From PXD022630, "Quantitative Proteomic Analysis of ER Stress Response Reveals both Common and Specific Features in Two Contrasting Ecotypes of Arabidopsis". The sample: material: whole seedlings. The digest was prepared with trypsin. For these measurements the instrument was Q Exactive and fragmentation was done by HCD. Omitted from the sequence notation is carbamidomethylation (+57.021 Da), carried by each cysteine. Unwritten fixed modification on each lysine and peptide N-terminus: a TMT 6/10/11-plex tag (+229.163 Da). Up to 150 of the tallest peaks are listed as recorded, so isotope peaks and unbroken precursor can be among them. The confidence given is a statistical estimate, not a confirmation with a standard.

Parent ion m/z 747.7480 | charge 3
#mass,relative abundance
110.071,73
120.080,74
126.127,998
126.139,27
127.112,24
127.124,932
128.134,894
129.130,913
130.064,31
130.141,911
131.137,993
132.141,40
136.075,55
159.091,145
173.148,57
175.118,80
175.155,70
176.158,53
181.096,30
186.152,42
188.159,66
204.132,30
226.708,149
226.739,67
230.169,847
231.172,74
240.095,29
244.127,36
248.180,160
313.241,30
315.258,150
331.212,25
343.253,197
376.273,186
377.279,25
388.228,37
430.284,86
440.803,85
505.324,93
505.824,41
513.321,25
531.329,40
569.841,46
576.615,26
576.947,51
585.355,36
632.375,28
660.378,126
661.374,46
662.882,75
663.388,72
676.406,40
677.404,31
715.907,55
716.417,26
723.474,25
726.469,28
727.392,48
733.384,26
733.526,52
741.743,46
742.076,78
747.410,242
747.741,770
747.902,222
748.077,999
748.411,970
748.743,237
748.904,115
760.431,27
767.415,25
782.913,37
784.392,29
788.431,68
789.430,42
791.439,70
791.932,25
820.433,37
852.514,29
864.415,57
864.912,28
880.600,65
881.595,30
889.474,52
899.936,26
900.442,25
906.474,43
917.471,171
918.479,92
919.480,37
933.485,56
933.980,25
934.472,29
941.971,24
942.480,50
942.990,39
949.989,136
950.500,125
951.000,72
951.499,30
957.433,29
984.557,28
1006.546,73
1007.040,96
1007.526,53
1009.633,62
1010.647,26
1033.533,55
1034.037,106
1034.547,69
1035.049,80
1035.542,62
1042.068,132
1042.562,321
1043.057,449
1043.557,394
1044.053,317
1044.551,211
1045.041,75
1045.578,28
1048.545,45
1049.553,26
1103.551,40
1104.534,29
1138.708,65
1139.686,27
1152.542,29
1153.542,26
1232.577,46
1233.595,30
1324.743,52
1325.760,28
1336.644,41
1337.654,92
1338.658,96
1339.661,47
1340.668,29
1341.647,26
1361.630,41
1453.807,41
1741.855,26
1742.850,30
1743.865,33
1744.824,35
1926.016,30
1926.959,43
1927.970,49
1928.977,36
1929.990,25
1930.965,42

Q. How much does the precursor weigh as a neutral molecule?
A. Mass (neutral) 2240.222 Da, computed as (m/z − 1.00728) × 3.

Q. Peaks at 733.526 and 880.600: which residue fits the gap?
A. gap=147.074; residue=phenylalanine (F); residue mass=147.068

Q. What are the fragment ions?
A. y(1)+ = 376.273, y(2)+ = 733.526, y(3)+ = 880.600, y(3)++ = 440.803, y(4)+ = 1009.633, y(4)++ = 505.324, y(5)++ = 569.841, y(6)+ = 1324.743, y(6)++ = 662.882, y(7)+ = 1453.807, y(7)++ = 727.392, y(8)++ = 791.439, y(10)++ = 906.474, y(11)++ = 949.989, b(1)+ = 343.253, b(2)+ = 430.284, b(3)+ = 531.329, b(4)+ = 660.378, b(5)+ = 788.431, b(6)+ = 917.471, b(7)+ = 1103.551, b(8)+ = 1232.577, b(9)+ = 1361.630, b(11)++ = 933.485, y(8)-NH3++ = 782.913, b(3)-H2O+ = 513.321, a(1)+ = 315.258, a(4)+ = 632.375, a(5)+ = 760.431, a(6)+ = 889.474, prec-H2O+++ = 741.743, prec-NH3+++ = 742.076, prec+++ = 747.741, imm F = 120.080, imm W = 159.091, tag ion = 230.169, reporter ion = 126.127, reporter ion = 127.124, reporter ion = 128.134, reporter ion = 129.130, reporter ion = 130.141, reporter ion = 131.137, reporter ion isotope = 132.141, tag ion isotope = 231.172, y(1)+ isotope = 377.279, y(4)++ isotope = 505.824, b(4)+ isotope = 661.374, y(6)++ isotope = 663.388, prec+++ isotope = 748.077, prec+++ 2nd isotope = 748.411, prec+++ 3rd isotope = 748.743, b(5)+ isotope = 789.430, y(8)++ isotope = 791.932, y(3)+ isotope = 881.595, b(6)+ isotope = 918.479, b(6)+ 2nd isotope = 919.480, b(11)++ isotope = 933.980, b(11)++ 2nd isotope = 934.472, y(11)++ isotope = 950.500, y(11)++ 2nd isotope = 951.000, y(11)++ 3rd isotope = 951.499, y(4)+ isotope = 1010.647, b(8)+ isotope = 1233.595, y(6)+ isotope = 1325.760

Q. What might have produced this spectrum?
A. ISTEQEWEEFKK [99%]